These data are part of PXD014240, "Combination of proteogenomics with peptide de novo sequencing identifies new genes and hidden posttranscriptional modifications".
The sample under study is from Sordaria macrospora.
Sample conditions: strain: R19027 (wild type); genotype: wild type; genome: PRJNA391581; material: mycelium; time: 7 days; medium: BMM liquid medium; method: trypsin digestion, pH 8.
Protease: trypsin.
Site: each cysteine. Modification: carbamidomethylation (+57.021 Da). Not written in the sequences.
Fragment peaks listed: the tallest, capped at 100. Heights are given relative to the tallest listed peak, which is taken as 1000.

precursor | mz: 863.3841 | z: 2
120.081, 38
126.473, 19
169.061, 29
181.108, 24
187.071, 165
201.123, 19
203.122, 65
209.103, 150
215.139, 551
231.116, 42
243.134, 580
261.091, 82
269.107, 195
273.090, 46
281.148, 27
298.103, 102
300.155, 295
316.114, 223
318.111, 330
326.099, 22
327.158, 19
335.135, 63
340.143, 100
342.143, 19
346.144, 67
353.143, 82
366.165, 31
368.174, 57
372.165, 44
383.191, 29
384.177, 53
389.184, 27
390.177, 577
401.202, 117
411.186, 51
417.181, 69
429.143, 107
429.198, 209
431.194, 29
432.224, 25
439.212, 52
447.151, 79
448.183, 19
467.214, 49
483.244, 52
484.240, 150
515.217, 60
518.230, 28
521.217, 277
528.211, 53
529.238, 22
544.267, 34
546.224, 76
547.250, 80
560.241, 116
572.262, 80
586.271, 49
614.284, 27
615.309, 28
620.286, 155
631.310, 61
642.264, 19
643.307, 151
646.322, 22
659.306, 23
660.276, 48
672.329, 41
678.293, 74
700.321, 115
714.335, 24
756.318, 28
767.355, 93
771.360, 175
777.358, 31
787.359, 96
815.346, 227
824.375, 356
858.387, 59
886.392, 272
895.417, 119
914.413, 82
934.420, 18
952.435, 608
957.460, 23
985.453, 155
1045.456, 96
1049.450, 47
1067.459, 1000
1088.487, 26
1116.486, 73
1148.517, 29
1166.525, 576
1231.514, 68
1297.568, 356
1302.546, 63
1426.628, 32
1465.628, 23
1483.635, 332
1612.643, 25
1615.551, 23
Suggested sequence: LEGEMVDGAGFVMHAY
Conf.: 99%
Alternatives: none
Error: -0.1 ppm
Explained intensity: 71%
Bonds covered: 12 of 15
Protein match: FAD dependent oxidoreductase domain-containing protein (SMACR_02862, A0A8S8ZS38)
Location: 340-355
Measured neutral mass: 1724.754 Da
Cleavage: one end was not made by the enzyme
Peak labels: y3 +HAY (390.177); y4 +M (521.217); y5 +V (620.286); y6 +F (767.355); y7 +G (824.375); y8 +A (895.417); y9 +G (952.435); y10 +D (1067.459); y11 +V (1166.525); y12 +M (1297.568); y14 +GE (1483.635); b2 +LE (243.134); b3 +G (300.155); b4 +E (429.198); b5 +M (560.241); b6 +V (659.306); y3-H2O (372.165); y10-H2O (1049.450); y11-H2O (1148.517); y14-H2O (1465.628); b4-H2O (411.186); b7-H2O (756.318); a2 (215.139); a4 (401.202); a6 (631.310); int(EG-H2O) (169.061); int(HA-CO) (181.108); int(EG) (187.071); int(MV-CO) (203.122); int(HA) (209.103); int(MV) (231.116); int(EM) (261.091); int(MH) (269.107); int(EGE-H2O) (298.103); int(EGE) (316.114); int(GEM) (318.111); int(MHA) (340.143); int(MVD) (346.144); int(VMH) (368.174); int(GEMV) (417.181); int(VMHA) (439.212); int(EGEM) (447.151); imm. F (120.081)